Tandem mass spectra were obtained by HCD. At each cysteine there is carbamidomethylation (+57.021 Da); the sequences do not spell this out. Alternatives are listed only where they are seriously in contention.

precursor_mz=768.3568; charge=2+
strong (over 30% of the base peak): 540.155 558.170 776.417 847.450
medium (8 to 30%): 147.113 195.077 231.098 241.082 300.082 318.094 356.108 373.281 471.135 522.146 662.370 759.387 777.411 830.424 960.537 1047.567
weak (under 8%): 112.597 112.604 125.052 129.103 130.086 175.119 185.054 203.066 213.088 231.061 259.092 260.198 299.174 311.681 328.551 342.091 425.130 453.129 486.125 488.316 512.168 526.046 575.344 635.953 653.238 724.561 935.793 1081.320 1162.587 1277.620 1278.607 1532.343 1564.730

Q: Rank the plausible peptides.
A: EEDDSLANSSDLLK
Posterior probability: 99%

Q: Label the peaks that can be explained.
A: y(1) (147.113); y(2) (260.198); y(3) (373.281); y(4) (488.316); y(5) (575.344); y(6) (662.370); y(7) (776.417); y(8) (847.450); y(9) (960.537); y(10) (1047.567); y(11) (1162.587); y(12) (1277.620); b(2) (259.092); y(1)-H2O (129.103); y(1)-NH3 (130.086); y(7)-NH3 (759.387); y(8)-NH3 (830.424); b(2)-H2O (241.082); b(3)-H2O (356.108); b(4)-H2O (471.135); b(5)-H2O (558.170); a(2) (231.098); int(DS-H2O) (185.054); int(DS) (203.066); int(DD) (231.061); int(DDS-H2O) (300.082); int(DDS) (318.094)

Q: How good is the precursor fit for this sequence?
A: Against the calculated m/z of 768.3572, the error is -0.5 ppm.

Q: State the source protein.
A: Proenkephalin-A (PENK, P01210), residues 145 to 158.

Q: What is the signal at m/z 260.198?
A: mz=260.198; ion=y(2); description=the last 2 residues (LK), charge 1+